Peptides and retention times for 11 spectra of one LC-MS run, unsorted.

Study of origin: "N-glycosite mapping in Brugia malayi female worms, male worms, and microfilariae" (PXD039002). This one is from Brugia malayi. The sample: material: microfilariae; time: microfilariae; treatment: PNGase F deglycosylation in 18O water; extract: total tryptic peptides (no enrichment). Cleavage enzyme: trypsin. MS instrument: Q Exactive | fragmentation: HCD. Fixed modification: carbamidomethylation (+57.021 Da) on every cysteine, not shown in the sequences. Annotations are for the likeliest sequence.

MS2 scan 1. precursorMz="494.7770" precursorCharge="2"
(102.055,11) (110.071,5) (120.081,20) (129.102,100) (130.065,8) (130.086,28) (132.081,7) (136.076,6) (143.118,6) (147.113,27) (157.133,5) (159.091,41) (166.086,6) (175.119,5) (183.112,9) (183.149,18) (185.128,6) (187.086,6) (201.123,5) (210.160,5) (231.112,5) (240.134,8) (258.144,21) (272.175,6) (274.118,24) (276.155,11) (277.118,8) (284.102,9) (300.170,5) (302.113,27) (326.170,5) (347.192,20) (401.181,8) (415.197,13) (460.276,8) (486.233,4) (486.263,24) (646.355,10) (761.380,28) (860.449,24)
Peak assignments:
147.113,y1
276.155,y2
347.192,y3
460.276,y4
646.355,y5
761.380,y6
860.449,y7
129.102,y1-18
130.086,y1-17
258.144,y2-18
210.160,b2-18
326.170,b3-17
486.263,precursor-17^2
157.133,int(LA-28)
185.128,int(LA)
272.175,int(WL-28)
274.118,int(DW-28)
300.170,int(WL)
302.113,int(DW)
401.181,int(VDW)
415.197,int(DWL)
486.233,int(DWLA)
102.055,E immonium
159.091,W immonium
Sequence: KVDWLAEK (confidence 0.99)
Recorded at 39.0 min

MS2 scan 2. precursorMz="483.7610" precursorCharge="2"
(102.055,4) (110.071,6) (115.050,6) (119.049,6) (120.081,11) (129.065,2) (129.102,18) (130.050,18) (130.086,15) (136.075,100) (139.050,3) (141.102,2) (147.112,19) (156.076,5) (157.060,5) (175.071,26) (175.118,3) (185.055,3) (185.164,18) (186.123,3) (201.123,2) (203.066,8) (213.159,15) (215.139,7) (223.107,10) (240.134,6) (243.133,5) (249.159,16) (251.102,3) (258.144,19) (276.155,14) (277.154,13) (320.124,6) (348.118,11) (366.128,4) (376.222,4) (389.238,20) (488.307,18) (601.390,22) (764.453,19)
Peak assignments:
147.112,y1
276.155,y2
389.238,y3
488.307,y4
601.390,y5
764.453,y6
203.066,b2
366.128,b3
129.102,y1-18
130.086,y1-17
258.144,y2-18
185.055,b2-18
348.118,b3-18
175.071,a2
185.164,int(LV-28)
213.159,int(LV)
215.139,int(LE-28)
223.107,int(SY-28)
243.133,int(LE)
249.159,int(YL-28)
251.102,int(SY)
277.154,int(YL)
376.222,int(YLV)
102.055,E immonium
136.075,Y immonium
Sequence: DSYLVLEK (confidence 0.99)
Recorded at 55.6 min

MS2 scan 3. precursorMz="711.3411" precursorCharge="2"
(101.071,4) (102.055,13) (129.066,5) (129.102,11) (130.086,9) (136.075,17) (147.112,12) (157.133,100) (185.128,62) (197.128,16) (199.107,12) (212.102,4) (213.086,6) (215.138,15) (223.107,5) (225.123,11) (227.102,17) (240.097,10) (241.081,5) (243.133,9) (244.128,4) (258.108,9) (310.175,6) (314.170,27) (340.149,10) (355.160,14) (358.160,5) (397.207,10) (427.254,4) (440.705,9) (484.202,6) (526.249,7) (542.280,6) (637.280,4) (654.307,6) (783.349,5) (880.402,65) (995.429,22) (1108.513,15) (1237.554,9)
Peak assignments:
147.112,y1
310.175,y2
397.207,y3
526.249,y4
654.307,y5
783.349,y6
880.402,y7
440.705,y7^2
995.429,y8
1108.513,y9
1237.554,y10
185.128,b2
314.170,b3
427.254,b4
542.280,b5
129.102,y1-18
130.086,y1-17
637.280,y5-17
157.133,a2
199.107,int(PE-28)
213.086,int(DP)
215.138,int(LE-28)
225.123,int(LE-18)
227.102,int(PE)
240.097,int(EQ-18)
243.133,int(LE)
258.108,int(EQ)
340.149,int(ELD-18)
355.160,int(PEQ)
358.160,int(ELD)
484.202,int(PEQE)
101.071,Q immonium
102.055,E immonium
136.075,Y immonium
Sequence: ALELDPEQESYK (confidence 0.99)
Recorded at 56.4 min

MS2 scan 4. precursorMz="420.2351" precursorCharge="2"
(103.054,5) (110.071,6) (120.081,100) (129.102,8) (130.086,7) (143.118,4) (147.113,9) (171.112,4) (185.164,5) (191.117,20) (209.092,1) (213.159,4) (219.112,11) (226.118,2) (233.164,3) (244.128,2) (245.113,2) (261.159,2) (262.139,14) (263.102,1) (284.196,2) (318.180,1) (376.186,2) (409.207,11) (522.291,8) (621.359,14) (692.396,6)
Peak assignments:
147.113,y1
262.139,y2
409.207,y3
522.291,y4
621.359,y5
692.396,y6
219.112,b2
318.180,b3
129.102,y1-18
130.086,y1-17
244.128,y2-18
245.113,y2-17
191.117,a2
143.118,int(AV-28)
171.112,int(AV)
185.164,int(VL-28)
213.159,int(VL)
233.164,int(LF-28)
261.159,int(LF)
263.102,int(FD)
284.196,int(AVL)
376.186,int(LFD)
120.081,F immonium
Sequence: FAVLFDK (confidence 0.99)
Recorded at 64.6 min

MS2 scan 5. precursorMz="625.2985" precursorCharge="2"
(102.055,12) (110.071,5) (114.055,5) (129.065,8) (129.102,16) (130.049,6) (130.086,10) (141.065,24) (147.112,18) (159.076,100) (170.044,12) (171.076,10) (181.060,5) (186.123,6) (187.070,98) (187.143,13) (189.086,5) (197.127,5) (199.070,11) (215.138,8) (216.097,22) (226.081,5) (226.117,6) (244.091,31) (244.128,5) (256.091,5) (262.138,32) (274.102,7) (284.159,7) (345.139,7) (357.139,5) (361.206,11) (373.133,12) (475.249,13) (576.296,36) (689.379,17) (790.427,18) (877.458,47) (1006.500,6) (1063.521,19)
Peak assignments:
147.112,y1
262.138,y2
361.206,y3
475.249,y4
576.296,y5
689.379,y6
790.427,y7
877.458,y8
1006.500,y9
1063.521,y10
187.070,b2
244.091,b3
373.133,b4
129.102,y1-18
130.086,y1-17
244.128,y2-18
226.081,b3-18
159.076,a2
216.097,a3
345.139,a4
129.065,int(AG)
171.076,int(ST-18)
187.143,int(TI-28)
189.086,int(ST)
197.127,int(TI-18)
215.138,int(TI)
256.091,int(GES-18)
274.102,int(GES)
102.055,E immonium
Sequence: DAGESTITNVDK (confidence 0.99)
Recorded at 35.1 min

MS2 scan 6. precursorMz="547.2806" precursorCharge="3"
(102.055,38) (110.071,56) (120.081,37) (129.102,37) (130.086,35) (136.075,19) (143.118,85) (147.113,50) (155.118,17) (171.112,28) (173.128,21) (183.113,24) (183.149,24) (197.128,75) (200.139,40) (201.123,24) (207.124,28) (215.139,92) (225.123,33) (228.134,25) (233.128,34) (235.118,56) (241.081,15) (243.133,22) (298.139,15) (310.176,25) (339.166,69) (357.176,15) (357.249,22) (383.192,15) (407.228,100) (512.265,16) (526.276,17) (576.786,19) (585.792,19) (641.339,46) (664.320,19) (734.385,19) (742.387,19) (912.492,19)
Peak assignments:
147.113,y1
310.176,y2
407.228,y3
641.339,y5
742.387,y6
912.492,y8
585.792,y10^2
243.133,b2
357.176,b3
129.102,y1-18
130.086,y1-17
526.276,y4-18
512.265,y9-18^2
576.786,y10-18^2
225.123,b2-18
339.166,b3-18
102.055,a1
215.139,a2
143.118,int(GL-28)
171.112,int(GL)
200.139,int(LN-28)
207.124,int(PH-28)
228.134,int(LN)
235.118,int(PH)
110.071,H immonium
136.075,Y immonium
Sequence: ELNLEEGLTPHPYK (confidence 0.99)
Recorded at 64.8 min

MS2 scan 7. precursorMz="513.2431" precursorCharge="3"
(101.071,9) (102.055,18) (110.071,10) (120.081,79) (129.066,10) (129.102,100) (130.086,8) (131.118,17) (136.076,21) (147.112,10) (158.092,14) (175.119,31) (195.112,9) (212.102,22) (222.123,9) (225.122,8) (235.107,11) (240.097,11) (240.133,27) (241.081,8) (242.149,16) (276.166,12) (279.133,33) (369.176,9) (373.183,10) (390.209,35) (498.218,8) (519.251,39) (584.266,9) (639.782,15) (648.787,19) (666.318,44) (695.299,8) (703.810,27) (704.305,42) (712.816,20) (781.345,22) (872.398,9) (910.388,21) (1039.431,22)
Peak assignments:
175.119,y1
276.166,y2
390.209,y3
519.251,y4
666.318,y5
781.345,y6
910.388,y7
1039.431,y8
584.266,y9^2
648.787,y10^2
712.816,y11^2
242.149,b2
872.398,b7
158.092,y1-17
373.183,y3-17
639.782,y10-18^2
703.810,y11-18^2
704.305,y11-17^2
225.122,b2-17
101.071,Q immonium
102.055,E immonium
120.081,F immonium
Sequence: IQEKEEDFENTR (confidence 0.99)
Recorded at 30.5 min

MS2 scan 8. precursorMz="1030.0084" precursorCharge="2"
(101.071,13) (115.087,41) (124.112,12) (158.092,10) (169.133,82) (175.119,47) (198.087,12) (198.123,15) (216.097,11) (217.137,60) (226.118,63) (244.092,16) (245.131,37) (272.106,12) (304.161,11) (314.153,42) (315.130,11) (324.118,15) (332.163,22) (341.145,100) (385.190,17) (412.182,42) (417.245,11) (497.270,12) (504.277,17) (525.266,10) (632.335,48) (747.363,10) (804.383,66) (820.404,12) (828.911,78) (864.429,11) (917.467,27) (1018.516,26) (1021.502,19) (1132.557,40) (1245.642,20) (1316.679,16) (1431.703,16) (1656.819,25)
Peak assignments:
175.119,y1
304.161,y2
417.245,y3
504.277,y4
632.335,y5
747.363,y6
804.383,y7
917.467,y8
1018.516,y9
1132.557,y10
1245.642,y11
1316.679,y12
1431.703,y13
1656.819,y15
828.911,y15^2
864.429,y16^2
245.131,b2
332.163,b3
158.092,y1-17
820.404,y15-17^2
314.153,b3-18
385.190,b4-18
217.137,a2
1021.502,precursor-17^2
198.087,int(NT-18)
198.123,int(PQ-28)
216.097,int(NT)
226.118,int(PQ)
244.092,int(QD)
315.130,int(QDA)
341.145,int(PQD)
412.182,int(APQD)
525.266,int(PQDAL)
101.071,Q immonium
Sequence: LMSAPQDALNTLGDQSLER (confidence 0.99)
Recorded at 85.4 min

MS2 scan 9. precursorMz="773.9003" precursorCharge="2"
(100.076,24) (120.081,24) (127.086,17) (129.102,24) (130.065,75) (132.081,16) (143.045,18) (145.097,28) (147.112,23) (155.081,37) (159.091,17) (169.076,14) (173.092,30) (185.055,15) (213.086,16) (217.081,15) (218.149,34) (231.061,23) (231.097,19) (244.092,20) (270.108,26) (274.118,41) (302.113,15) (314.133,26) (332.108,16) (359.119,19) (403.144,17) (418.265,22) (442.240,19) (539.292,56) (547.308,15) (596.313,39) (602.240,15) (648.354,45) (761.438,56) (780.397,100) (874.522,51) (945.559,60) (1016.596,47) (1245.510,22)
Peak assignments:
147.112,y1
218.149,y2
418.265,y4
547.308,y5
648.354,y6
761.438,y7
874.522,y8
945.559,y9
1016.596,y10
173.092,b2
403.144,b4
602.240,b6
129.102,y1-18
155.081,b2-18
270.108,b3-18
145.097,a2
213.086,int(TE-18)
217.081,int(TD)
231.061,int(DD)
231.097,int(TE)
244.092,int(DQ)
332.108,int(TDD)
359.119,int(DDQ)
Sequence: ATDDQAALLTETVAK (confidence 0.99)
Recorded at 63.8 min

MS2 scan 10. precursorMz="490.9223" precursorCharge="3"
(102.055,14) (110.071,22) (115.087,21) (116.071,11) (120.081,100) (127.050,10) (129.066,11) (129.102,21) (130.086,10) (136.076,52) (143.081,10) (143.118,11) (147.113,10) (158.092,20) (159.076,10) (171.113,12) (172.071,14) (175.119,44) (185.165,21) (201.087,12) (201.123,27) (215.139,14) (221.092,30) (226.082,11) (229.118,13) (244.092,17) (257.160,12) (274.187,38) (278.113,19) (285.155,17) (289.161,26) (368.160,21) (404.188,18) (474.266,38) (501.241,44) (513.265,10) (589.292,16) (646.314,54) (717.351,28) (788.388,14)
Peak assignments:
175.119,y1
274.187,y2
474.266,y4
589.292,y5
646.314,y6
717.351,y7
788.388,y8
229.118,b2
513.265,b5
158.092,y1-17
257.160,y2-17
201.123,a2
244.092,int(AGD)
285.155,int(NGI)
102.055,E immonium
Sequence: VENGIVAAAGDAEVR (confidence 0.99)
Recorded at 53.7 min

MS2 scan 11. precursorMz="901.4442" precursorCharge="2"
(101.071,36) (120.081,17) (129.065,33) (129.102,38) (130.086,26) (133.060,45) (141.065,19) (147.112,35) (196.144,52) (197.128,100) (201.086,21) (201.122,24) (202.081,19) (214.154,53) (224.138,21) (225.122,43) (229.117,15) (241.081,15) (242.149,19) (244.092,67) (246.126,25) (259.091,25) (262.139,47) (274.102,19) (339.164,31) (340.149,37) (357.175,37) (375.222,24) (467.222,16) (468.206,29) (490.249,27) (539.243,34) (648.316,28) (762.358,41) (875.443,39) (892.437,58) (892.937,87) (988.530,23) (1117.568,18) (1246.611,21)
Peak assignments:
147.112,y1
262.139,y2
375.222,y3
490.249,y4
648.316,y6
762.358,y7
875.443,y8
988.530,y9
1117.568,y10
1246.611,y11
242.149,b2
357.175,b3
129.102,y1-18
130.086,y1-17
224.138,b2-18
225.122,b2-17
339.164,b3-18
340.149,b3-17
467.222,b4-18
468.206,b4-17
539.243,b5-17
101.071,a1
214.154,a2
892.437,precursor-18^2
201.086,int(AE)
201.122,int(LD-28)
202.081,int(NS)
229.117,int(LD)
241.081,int(EE-18)
244.092,int(DQ)
259.091,int(EE)
274.102,int(SAD)
892.937,precursor-18^2+i
Sequence: QLDQAEELLNSADLDK (confidence 0.99)
Recorded at 86.4 min